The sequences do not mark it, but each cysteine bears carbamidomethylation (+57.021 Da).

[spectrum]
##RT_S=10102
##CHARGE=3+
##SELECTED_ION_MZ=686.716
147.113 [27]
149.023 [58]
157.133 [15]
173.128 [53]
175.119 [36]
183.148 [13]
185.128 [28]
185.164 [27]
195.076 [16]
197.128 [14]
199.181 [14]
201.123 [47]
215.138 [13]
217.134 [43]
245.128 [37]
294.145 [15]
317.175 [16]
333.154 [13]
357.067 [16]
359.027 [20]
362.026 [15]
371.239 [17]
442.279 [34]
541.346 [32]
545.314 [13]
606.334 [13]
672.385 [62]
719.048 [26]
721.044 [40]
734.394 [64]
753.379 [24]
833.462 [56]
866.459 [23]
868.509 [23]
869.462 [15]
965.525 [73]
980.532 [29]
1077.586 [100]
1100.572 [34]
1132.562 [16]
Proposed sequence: SLMLVTVLTPHIGYDLSAK (0.90)
Mods: none
Calculated mass: 2057.1231 Da
Explained intensity: 17%
Bonds covered: 5 of 18
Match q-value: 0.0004
Source protein: Fumarate hydratase (Smp_158240, A0A3Q0KQY7)
Residues: 427-445
Protein's organism: Schistosoma mansoni
Measured neutral mass: 2057.126 Da
Fragment matches: 147.113 (y1); 173.128 (a2); 201.123 (b2); 753.379 (y7); 866.459 (y8); 1100.572 (y10)

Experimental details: The sample was prepared from Schistosoma mansoni. Protease for the digest: trypsin.